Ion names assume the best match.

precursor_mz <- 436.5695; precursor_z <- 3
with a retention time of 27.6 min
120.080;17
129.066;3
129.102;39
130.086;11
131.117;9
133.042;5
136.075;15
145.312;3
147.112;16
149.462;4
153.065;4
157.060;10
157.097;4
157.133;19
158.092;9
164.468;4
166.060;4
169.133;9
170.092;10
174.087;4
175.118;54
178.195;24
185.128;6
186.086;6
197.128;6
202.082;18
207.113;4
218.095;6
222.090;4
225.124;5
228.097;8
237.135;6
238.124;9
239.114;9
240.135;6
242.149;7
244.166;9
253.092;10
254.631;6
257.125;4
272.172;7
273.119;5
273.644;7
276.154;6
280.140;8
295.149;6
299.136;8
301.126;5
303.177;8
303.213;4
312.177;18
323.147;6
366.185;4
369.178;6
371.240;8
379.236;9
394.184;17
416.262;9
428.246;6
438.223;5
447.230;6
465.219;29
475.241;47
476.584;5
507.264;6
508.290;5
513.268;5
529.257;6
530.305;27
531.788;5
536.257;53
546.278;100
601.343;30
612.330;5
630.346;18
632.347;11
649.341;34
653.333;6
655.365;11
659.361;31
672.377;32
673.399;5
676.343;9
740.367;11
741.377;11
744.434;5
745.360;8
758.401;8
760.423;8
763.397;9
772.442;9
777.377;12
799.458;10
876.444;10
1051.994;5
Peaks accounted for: [(175.118, "y1 +R"), (312.177, "y2 +H"), (475.241, "y3 +Y"), (238.124, "y3^2+"), (546.278, "y4 +A"), (273.644, "y4^2+"), (659.361, "y5 +L"), (772.442, "y6 +L"), (280.140, "b3 +AAH"), (394.184, "b4 +N"), (465.219, "b5 +A"), (536.257, "b6 +A"), (649.341, "b7 +L"), (158.092, "y1-NH3"), (295.149, "y2-NH3"), (529.257, "y4-NH3"), (257.125, "internal NAA"), (323.147, "internal AHN"), (136.075, "imm(Y)")]
Top candidate: AAHNAALLAYHR
Match confidence: confident
Calculated monoisotopic mass: 1306.6895 Da; Mass error: -2.1 ppm; Backbone bonds with an ion: 9 of 11; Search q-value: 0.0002; Organism: Homo sapiens; Termini: one end was not made by the enzyme

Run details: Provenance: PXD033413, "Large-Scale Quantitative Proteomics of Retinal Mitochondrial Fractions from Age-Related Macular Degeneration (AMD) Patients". Origin (species): Homo sapiens. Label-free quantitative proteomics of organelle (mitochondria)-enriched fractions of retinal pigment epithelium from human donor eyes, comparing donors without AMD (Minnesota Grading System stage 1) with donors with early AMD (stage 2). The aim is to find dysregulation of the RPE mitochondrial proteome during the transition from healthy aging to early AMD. Conditions of this sample: material: retinal pigment epithelium, organelle-enriched fraction; clinical group: early AMD (Minnesota Grading System stage 2). Protease: trypsin. Instrument of acquisition: Orbitrap Fusion Lumos.